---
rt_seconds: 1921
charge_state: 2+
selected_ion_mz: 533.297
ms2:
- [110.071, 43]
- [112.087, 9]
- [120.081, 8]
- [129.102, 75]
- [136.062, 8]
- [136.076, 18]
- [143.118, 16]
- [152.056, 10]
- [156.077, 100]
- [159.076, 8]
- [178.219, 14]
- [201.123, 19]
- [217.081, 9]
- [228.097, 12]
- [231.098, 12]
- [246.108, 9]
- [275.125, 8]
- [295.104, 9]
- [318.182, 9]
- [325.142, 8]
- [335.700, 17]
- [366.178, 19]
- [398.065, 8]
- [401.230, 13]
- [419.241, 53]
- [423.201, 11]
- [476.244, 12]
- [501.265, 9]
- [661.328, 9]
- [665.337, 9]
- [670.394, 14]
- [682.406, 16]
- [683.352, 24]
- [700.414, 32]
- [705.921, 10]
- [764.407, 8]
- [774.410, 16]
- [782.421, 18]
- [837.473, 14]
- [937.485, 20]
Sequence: VEHGLFVKH
ID confidence: 99%
Mods: none
Elemental formula: C50H76N14O12
Calculated mass: 1064.5767 Da
Intensity explained: 50%
Cleavages seen: 6 of 8
Precursor neutral mass: 1064.579 Da
Fragment annotation:
* 110.071 = immonium H
* 120.081 = immonium F
* 156.077 = y1
* 201.123 = a2
* 318.182 = internal GLF
* 366.178 = b3
* 419.241 = y7++
* 423.201 = b4
* 665.337 = b6-H2O
* 683.352 = b6
* 700.414 = y6
* 764.407 = b7-H2O
* 782.421 = b7
* 837.473 = y7

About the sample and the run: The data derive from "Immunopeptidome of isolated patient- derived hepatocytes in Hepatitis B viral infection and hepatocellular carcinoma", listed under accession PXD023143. The specimen is from Homo sapiens. Experimental condition: extract: HLA-I bound peptides (immunoprecipitation). The peptides went into the measurement without being digested by a protease. Which instrument and fragmentation? Orbitrap Fusion Lumos and HCD.